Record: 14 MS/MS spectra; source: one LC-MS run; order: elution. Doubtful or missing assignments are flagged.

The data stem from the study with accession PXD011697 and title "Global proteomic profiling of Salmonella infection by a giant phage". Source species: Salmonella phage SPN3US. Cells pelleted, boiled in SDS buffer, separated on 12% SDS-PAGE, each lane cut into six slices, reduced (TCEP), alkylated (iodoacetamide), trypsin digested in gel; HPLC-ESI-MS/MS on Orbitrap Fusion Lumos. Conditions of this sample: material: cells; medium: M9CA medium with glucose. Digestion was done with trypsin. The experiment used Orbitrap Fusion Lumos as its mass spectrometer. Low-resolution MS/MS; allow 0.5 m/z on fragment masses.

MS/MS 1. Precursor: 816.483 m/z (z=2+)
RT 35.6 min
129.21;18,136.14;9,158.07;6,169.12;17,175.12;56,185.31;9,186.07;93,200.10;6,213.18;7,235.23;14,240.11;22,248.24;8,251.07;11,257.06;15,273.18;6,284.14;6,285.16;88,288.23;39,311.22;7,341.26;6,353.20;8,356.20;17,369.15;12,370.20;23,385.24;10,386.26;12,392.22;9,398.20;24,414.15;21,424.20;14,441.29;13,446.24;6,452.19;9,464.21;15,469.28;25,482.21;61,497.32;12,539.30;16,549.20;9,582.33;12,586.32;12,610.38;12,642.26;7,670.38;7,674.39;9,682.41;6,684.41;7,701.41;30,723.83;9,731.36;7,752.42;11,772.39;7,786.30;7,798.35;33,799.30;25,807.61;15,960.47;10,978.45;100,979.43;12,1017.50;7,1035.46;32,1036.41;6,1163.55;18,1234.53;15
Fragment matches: y2+ 248.24; y3+ 385.24; y4+ 482.21; y5+ 610.38; y9+ 978.45; y10+ 1163.55; y10++ 582.33; y11+ 1234.53; y12++ 674.39; b2+ 186.07; b3+ 285.16; b4+ 398.20; b5+ 469.28; y4-H2O+ 464.21; y9-H2O+ 960.47; b2-NH3+ 169.12; b5-NH3+ 452.19; a2+ 158.07; a3+ 257.06; a4+ 370.20; a5+ or y8++ 441.29; parent-H2O++ 807.61; y9+ M+1 979.43
Hits:
1. GQVLAK[+57.0215]PGTIKPHTK	moderate

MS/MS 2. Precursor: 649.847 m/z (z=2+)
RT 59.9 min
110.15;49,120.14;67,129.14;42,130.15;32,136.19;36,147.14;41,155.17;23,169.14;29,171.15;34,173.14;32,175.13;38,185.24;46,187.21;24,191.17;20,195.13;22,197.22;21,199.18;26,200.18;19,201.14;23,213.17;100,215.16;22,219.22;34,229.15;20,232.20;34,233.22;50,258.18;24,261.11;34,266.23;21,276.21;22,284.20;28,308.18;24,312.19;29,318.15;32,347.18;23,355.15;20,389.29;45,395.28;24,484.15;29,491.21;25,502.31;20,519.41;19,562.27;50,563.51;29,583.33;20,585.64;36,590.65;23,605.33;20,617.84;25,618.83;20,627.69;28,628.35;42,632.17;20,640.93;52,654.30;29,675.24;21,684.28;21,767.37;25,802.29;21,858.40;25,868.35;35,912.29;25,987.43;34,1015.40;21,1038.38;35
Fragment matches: y1+ 147.14; y2+ 276.21; y3+ 389.29; y4+ 502.31; y5++ 308.18; y7+ 858.40; y8+ 987.43; b2+ 213.17; b3+ 312.19; b6+ 684.28; y1-H2O+ 129.14; y2-H2O+ 258.18; b2-H2O+ 195.13; a2+ 185.24; a3+ 284.20; parent-H2O++ 640.93
Hits:
1. [+26.0157]-EGVEDQLILEK	strong

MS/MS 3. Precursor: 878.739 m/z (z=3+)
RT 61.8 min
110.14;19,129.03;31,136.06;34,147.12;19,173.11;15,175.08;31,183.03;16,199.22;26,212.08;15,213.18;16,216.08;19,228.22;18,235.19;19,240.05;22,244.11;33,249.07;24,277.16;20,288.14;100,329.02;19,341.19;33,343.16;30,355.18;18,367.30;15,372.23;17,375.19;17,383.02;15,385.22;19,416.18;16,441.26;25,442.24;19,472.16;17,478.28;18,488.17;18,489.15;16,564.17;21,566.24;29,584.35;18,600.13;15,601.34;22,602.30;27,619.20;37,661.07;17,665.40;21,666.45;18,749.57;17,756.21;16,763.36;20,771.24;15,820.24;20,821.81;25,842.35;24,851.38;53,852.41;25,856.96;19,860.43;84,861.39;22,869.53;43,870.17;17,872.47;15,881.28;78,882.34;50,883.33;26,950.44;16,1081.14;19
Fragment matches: y1+ 175.08; y2+ 288.14; y4+ 566.24; y5+ 665.40; y6+ 851.38; y17++ 1081.14; y3-H2O+ 385.22; b3-H2O+ 240.05; b4-H2O+ 341.19; y13++ or b15++ 842.35; y7+ or b9+ 950.44; parent-H2O+++ 872.47; imm H 110.14; imm Y 136.06; y6+ M+1 852.41
Hits:
1. GTVTNPHQDKNC[+57.0215]TDDVWVYDLR as its M+1 isotope	strong

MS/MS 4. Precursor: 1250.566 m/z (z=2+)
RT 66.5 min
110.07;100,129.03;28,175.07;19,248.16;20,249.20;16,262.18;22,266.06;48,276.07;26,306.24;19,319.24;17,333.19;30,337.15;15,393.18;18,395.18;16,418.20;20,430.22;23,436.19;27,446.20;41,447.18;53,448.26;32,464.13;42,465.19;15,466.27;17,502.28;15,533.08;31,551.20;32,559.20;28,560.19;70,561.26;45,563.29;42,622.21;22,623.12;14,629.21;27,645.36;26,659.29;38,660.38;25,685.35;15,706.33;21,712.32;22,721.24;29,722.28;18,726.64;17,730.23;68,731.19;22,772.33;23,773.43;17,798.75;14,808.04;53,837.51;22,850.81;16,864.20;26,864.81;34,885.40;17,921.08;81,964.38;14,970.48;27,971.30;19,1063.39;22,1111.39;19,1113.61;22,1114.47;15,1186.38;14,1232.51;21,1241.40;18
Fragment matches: y1+ 175.07; y2+ 276.07; y4+ 502.28; y5+ 559.20; y6+ 706.33; b5+ 464.13; b6+ 551.20; b7+ 622.21; b8+ 721.24; b5-H2O+ 446.20; b6-H2O+ 533.08; a5+ 436.19; y20-H2O++ or y9+ 1113.61; imm H 110.07; b5+ M+1 465.19
Hits:
1. GTPAHSAVSYQDGDYLMFGPETR as its M+1 isotope	very strong

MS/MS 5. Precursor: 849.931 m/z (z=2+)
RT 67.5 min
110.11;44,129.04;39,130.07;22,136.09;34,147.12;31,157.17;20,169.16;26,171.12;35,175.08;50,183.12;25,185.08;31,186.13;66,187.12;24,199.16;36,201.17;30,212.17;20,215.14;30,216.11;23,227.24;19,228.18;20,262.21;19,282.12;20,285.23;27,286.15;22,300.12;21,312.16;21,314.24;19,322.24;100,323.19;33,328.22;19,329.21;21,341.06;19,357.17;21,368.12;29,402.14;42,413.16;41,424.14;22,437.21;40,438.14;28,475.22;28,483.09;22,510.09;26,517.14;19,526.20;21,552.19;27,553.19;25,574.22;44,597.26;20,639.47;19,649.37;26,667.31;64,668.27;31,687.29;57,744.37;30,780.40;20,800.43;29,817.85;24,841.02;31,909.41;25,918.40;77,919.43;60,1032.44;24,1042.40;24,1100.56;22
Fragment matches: y1+ 175.08; y4+ 402.14; y5+ 517.14; y6+ 574.22; y7+ 687.29; y8+ 800.43; y10+ 1100.56; b2+ 186.13; b12++ 649.37; y2-NH3+ 215.14; b5-NH3+ 483.09; b7-H2O+ 744.37; parent-H2O++ 841.02; imm H 110.11
Hits:
1. ANVSQVM[+31.9898]HIIGDVAGR	strong

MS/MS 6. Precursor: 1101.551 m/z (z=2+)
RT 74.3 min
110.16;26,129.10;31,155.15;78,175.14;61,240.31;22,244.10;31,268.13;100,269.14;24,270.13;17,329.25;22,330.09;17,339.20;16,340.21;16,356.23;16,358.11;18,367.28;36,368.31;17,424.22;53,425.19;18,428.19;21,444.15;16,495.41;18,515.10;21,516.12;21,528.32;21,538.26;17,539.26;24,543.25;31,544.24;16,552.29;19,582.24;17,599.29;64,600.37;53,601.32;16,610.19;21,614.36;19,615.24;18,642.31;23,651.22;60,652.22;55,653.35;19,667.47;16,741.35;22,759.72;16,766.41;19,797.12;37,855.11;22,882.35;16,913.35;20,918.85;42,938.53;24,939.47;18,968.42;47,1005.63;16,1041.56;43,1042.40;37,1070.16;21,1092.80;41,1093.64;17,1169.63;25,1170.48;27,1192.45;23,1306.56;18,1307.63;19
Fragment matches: y1+ 175.14; y4+ 538.26; y5+ 651.22; y6+ 766.41; y7+ 913.35; y9+ 1041.56; y10+ 1169.63; y11+ 1306.56; y14++ 797.12; y17++ 918.85; y18++ 968.42; b2+ 155.15; b3+ 268.13; b4+ 367.28; b5+ 424.22; b6+ 495.41; b8+ 667.47; a3+ 240.31; a4+ 339.20; parent-H2O++ 1092.80; imm H 110.16; b5+ M+1 425.19; y11+ M+1 1307.63
Hits:
1. [+26.0157]-AGIVGADGQTHQGAFDLSYLR	strong

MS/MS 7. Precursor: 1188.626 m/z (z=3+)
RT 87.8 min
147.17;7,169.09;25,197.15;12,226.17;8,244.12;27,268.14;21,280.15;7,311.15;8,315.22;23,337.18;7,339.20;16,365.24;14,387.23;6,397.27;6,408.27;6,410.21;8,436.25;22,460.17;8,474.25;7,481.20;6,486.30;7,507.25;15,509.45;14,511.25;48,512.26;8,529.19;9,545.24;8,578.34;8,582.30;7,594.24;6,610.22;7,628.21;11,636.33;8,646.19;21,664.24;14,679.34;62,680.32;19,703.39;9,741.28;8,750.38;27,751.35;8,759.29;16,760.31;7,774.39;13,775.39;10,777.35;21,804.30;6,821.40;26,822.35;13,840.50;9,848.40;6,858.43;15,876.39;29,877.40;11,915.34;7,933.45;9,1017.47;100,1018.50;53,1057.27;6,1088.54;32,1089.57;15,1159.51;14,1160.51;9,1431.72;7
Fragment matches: y1+ 147.17; y2+ 244.12; y3+ 315.22; y5+ 511.25; y6+ 582.30; y7+ 679.34; y8+ 750.38; y9+ 821.40; y11++ 509.45; y12+ 1088.54; y13+ 1159.51; y16+ 1431.72; b7+ 664.24; b8+ 777.35; b9+ 876.39; b10+ 933.45; b18++ 840.50; y2-H2O+ 226.17; y4-NH3+ 397.27; b5-H2O+ 460.17; b7-H2O+ 646.19; b8-H2O+ 759.29; b9-H2O+ 858.43; b10-H2O+ 915.34; a9+ 848.40; y11+ or b22++ 1017.47; y5+ M+1 512.26; y7+ M+1 680.32; y8+ M+1 751.35; y9+ M+1 822.35; b9+ M+1 877.40; y12+ M+1 1089.57; y13+ M+1 1160.51
Hits:
1. TN[+0.9840]SSSSVLVGPLFGSSGTGPVTVGNTAAPVAAPAPVAPK	strong

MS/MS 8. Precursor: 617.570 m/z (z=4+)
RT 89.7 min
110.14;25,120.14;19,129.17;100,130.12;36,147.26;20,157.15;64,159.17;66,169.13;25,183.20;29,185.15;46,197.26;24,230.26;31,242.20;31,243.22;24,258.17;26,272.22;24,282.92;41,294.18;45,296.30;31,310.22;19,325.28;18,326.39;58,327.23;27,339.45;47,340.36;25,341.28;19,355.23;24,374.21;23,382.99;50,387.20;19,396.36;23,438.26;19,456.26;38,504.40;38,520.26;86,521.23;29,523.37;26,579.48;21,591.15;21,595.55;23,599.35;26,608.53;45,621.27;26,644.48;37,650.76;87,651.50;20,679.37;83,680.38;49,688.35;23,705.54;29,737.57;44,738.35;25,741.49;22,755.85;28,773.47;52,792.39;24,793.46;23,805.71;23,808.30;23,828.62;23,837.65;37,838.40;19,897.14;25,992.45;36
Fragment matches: y1+ 147.26; y2+ 294.18; y4+ 520.26; y5+ 621.27; y8++ 523.37; y10++ 644.48; y11++ 737.57; y13++ 837.65; b2+ 185.15; b4+ 355.23; b7+ 679.37; b8+ 792.39; y1-H2O+ 129.17; a2+ 157.15; b3+ or b5++ 242.20; b10+ or y16++ 992.45; imm H 110.14; imm W 159.17; y4+ M+1 521.23
Hits:
1. SPGIKPVIEAWIEHTWTPEM[+15.9949]K as its M+2 isotope	very strong

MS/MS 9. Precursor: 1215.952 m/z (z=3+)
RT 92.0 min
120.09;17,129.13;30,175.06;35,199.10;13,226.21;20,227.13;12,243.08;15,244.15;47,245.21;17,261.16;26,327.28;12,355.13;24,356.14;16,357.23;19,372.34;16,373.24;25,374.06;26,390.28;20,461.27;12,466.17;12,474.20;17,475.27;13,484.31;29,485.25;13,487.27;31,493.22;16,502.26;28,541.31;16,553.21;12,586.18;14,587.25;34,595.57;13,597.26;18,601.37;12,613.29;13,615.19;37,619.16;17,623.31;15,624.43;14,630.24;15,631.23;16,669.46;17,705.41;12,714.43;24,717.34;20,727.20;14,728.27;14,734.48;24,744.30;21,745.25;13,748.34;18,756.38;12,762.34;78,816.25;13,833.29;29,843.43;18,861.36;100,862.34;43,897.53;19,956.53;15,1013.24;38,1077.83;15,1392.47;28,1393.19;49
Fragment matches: y1+ 175.06; y6+ 630.24; y7++ 372.34; y9+ 897.53; y11++ 541.31; y18++ 956.53; y19++ 1013.24; y20++ 1077.83; y25++ 1393.19; b2+ 244.15; b3+ 373.24; b4+ 502.26; b5+ 615.19; b6+ 762.34; b7+ 861.36; y6-NH3+ 613.29; b3-H2O+ 355.13; b5-H2O+ 597.26; b6-H2O+ 744.30; b7-H2O+ 843.43; a4+ 474.20; a5+ 587.25; imm F 120.09; b6-H2O+ M+1 745.25; b7+ M+1 862.34
Hits:
1. KDEELFVPEEQFELRPEMYPGLAGPIPTTVGR as its M+1 isotope	strong

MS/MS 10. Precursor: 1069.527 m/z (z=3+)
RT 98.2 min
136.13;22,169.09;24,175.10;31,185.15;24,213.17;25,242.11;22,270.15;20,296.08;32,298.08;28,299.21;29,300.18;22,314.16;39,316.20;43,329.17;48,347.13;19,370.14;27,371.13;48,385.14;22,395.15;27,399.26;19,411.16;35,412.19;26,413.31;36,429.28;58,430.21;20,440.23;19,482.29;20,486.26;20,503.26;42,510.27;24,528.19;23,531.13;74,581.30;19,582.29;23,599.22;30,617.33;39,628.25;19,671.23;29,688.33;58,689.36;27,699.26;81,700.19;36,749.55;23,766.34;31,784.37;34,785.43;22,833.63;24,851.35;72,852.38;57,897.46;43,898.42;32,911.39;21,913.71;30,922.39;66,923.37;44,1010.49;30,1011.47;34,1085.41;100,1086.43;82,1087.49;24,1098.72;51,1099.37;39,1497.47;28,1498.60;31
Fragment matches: y1+ 175.10; y4+ 503.26; y5+ 617.33; y6+ 688.33; y7+ 851.35; y8+ 922.39; y9+ 1085.41; y13++ 749.55; y15++ 833.63; y16++ 913.71; y20++ 1098.72; b2+ 316.20; b3+ 429.28; b4+ 528.19; b5+ 599.22; b7+ 784.37; b8+ 897.46; b9+ 1010.49; b19++ 1011.47; y3-NH3+ 399.26; y4-NH3+ 486.26; y6-NH3+ 671.23; b2-H2O+ 298.08; b3-H2O+ 411.16; b4-H2O+ 510.27; b5-H2O+ 581.30; b5-NH3+ 582.29; b7-H2O+ 766.34; imm Y 136.13; b3+ M+1 430.21; y6+ M+1 689.36; b7+ M+1 785.43; b8+ M+1 898.42; y8+ M+1 923.37; y9+ M+1 1086.43
Hits:
1. EWLVAQGLIPSGEC[+57.0215]PAPDTVYAYANSLQR as its M+1 isotope	very strong

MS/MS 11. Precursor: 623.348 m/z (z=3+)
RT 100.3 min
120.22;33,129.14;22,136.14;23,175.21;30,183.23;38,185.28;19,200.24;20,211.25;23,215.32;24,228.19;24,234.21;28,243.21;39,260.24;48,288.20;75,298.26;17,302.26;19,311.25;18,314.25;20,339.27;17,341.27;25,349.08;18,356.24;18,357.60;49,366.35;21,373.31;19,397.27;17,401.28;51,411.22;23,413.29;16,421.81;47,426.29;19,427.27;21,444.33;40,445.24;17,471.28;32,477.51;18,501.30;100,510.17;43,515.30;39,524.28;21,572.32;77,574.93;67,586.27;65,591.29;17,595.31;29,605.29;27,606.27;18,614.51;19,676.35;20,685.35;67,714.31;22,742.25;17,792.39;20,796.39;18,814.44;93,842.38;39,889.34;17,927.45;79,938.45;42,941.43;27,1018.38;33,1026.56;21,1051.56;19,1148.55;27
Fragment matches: y2+ 234.21; y4+ 444.33; y5+ 501.30; y6+ 572.32; y7+ 685.35; y8+ 814.44; y9+ 927.45; y10+ 1026.56; b2+ 288.20; b3+ 401.28; b4+ 515.30; b5+ 586.27; b6+ 714.31; b7+ 842.38; b8+ 941.43; b8++ 471.28; y1-H2O+ 129.14; y4-H2O+ 426.29; y4-NH3+ 427.27; a2+ 260.24; a3+ 373.31; imm F 120.22
Hits:
1. [+26.0157]-NFINAQQVIELAGPLSK	strong

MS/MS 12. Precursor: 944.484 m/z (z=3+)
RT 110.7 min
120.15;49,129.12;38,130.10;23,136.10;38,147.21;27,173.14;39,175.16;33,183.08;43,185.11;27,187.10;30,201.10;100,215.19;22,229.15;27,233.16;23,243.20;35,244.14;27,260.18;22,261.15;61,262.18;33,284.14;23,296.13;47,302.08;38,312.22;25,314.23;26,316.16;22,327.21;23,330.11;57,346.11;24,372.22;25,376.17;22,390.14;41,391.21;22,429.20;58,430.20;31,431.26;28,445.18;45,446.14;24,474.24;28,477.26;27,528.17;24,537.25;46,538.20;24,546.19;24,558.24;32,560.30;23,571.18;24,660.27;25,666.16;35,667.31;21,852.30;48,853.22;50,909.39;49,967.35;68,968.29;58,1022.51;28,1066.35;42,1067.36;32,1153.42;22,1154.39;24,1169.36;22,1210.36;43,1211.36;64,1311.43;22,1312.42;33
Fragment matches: y1+ 175.16; y3++ 173.14; y4+ 474.24; y7+ 909.39; y8+ 1022.51; y9+ 1169.36; b2+ 261.15; b14++ 660.27; y3-H2O+ 327.21; a2+ 233.16; imm F 120.15
Hits:
1. M[+15.9949]IGAGAHLAVGIDPTQLFLC[+57.0215]QFEAVR as its M+1 isotope	moderate

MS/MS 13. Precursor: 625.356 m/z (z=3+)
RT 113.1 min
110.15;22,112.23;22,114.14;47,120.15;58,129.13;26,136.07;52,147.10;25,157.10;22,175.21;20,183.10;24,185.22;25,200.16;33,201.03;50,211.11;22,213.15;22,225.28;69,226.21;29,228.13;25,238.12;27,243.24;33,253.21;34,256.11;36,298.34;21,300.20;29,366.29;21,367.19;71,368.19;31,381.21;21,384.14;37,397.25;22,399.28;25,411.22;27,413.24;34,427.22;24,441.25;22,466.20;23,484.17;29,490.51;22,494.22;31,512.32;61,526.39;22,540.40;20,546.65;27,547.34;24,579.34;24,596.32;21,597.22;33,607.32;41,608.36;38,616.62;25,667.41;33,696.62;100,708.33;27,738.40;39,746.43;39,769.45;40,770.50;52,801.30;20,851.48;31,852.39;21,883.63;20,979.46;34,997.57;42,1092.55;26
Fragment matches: y1+ 175.21; y5+ 667.41; y6+ 738.40; y7+ 851.48; y8+ 979.46; y8++ 490.51; y9+ 1092.55; y10++ 596.32; y11+++ 441.25; y12++ 696.62; y13++ 746.43; y14+++ 540.40; b2+ 256.11; b3+ 384.14; b9++ 512.32; y1-H2O+ 157.10; y3-H2O+ 399.28; b2-H2O+ 238.12; b4-NH3+ 466.20; a1+ 114.14; a2+ 228.13; imm H 110.15; y7+ M+1 852.39
Hits:
1. [+42.0106]-VNQVAEVLQLAHLLER	moderate

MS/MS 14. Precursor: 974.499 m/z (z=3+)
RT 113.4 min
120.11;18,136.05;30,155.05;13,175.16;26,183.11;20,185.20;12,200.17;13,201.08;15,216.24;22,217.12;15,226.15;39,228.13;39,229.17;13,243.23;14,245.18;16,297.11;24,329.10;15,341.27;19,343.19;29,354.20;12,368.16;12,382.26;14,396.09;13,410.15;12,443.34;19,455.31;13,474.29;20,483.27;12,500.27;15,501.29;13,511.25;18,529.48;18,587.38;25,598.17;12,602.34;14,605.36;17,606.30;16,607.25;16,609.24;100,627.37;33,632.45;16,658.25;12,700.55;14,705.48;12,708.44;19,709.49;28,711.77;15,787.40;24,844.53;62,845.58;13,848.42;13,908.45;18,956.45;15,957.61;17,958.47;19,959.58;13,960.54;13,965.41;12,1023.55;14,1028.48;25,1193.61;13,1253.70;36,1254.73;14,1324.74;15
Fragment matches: y1+ 175.16; y2++ 183.11; y4+ 609.24; y5+ 708.44; y7+ 908.45; y8+ 1023.55; y10+ 1193.61; b2+ 216.24; b3+ 329.10; b5+ 529.48; b5-H2O+ 511.25; b7-NH3+ 787.40; b9-H2O+ 958.47; imm F 120.11; b9-H2O+ M+1 959.58
Hits:
1. SQLEAFQTAAQQISPQGLDSLVPFW[+3.9949]R	weak